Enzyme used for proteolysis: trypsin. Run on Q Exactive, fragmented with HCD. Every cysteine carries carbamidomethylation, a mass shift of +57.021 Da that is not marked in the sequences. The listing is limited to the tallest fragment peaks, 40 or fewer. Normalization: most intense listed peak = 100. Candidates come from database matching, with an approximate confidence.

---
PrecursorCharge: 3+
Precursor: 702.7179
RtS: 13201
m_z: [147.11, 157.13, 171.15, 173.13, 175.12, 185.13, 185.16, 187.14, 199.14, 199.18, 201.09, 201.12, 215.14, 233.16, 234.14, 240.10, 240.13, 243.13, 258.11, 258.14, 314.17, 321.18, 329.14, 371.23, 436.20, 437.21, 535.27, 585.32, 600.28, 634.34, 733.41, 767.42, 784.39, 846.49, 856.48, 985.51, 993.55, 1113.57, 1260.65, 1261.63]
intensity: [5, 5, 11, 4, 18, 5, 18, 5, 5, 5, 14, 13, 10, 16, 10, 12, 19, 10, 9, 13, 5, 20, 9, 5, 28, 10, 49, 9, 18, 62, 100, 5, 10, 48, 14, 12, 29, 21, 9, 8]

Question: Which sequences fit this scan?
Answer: EKIVDSLAEQFIVVVDSSK, strong

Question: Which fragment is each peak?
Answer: y1 = 147.11, y2 = 234.14, y3 = 321.18, y4 = 436.20, y5 = 535.27, y6 = 634.34, y7 = 733.41, y8 = 846.49, y9 = 993.55, b2 = 258.14, b3 = 371.23, b5 = 585.32, b8 = 856.48, b9 = 985.51, b10 = 1113.57, b11 = 1260.65, b2-H2O = 240.13, b7-H2O = 767.42, internal LA-CO = 157.13, internal VV-CO = 171.15, internal SL-CO = 173.13, internal LA = 185.13, internal VV = 199.14, internal AE = 201.09, internal SL = 201.12, internal EQ-H2O = 240.10, internal EQ = 258.11, internal LAE = 314.17, internal AEQ = 329.14